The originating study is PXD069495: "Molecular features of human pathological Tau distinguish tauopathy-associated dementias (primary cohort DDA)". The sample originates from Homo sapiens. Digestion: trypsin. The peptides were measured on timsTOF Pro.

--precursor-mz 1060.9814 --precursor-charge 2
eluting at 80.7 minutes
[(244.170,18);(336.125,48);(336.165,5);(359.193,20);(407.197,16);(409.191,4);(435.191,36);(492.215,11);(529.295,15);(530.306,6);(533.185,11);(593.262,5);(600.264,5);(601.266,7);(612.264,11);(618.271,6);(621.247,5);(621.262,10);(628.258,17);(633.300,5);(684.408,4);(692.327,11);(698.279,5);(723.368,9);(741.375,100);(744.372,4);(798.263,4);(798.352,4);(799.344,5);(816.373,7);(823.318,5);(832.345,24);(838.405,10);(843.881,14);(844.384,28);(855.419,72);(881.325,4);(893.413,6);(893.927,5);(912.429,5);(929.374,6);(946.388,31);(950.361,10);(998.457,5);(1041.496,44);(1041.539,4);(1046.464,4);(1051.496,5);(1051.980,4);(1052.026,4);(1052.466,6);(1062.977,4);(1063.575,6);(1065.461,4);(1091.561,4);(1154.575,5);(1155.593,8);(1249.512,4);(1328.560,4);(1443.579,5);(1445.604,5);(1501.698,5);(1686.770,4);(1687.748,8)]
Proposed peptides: {"C[Trioxidation]IAVGESDGSIWNPDGIDPK": "85%"}
Modified residues: trioxidation on C1 | Elemental formula: C89H137N23O35S | Precursor error: +5.4 ppm | Explained intensity: 63% | Backbone bonds with an ion: 12 of 19
Annotation: y7 = 741.375, y8 = 855.419, b3 = 336.125, y9 = 1041.496, b4 = 435.191, y16++ isotope = 844.384, y3 = 359.193, y2 = 244.170, a4 = 407.197, y5 = 529.295, y16++ = 843.881, b5 = 492.215, b6 = 621.262, y8-NH3 = 838.405, y7-H2O = 723.368, y17++ = 893.413, precursor-NH3++ = 1052.466, y10 = 1154.575, a6 = 593.262, b8 = 823.318, y16 = 1686.770, precursor-H2O++ = 1051.980